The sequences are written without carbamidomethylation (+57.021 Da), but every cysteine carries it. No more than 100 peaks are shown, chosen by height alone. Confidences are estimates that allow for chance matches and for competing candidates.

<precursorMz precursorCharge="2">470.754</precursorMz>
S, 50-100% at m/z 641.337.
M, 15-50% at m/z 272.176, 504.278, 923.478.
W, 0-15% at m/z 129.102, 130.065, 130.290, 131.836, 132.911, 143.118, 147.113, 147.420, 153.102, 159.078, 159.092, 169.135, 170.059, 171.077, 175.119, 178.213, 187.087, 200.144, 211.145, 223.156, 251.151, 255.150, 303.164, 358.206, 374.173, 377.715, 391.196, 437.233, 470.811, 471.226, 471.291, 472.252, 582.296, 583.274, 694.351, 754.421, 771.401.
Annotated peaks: 175.119 = y1 +R | 391.196 = y3 +SE | 504.278 = y4 +L | 641.337 = y5 +H | 754.421 = y6 +I | 377.715 = y6(2+) | 437.233 = b3 +WIH | 374.173 = y3-17 | 272.176 = a2 | 223.156 = IH-28 internal | 251.151 = IH internal | 159.092 = immonium W
Assignment: WIHLSER
Conf.: very strong, 98%
Competing matches: none in contention
Calculated mass: 939.4926 Da; Bond coverage: 5 of 6; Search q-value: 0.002; Precursor neutral mass: 939.493 Da; Order taken from the database: S5-E6

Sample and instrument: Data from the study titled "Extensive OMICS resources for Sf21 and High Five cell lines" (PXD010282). Species in the dataset: Spodoptera frugiperda and Trichoplusia ni. Sample conditions: strain: High Five; material: cells; extract: tryptic peptides, high pH reversed-phase prefractionated; method: MaxQuant Andromeda peak list, HCD FTMS. Enzyme: trypsin. Peaks come from MaxQuant's processed lists, in which most multiply charged fragments are given as 1+.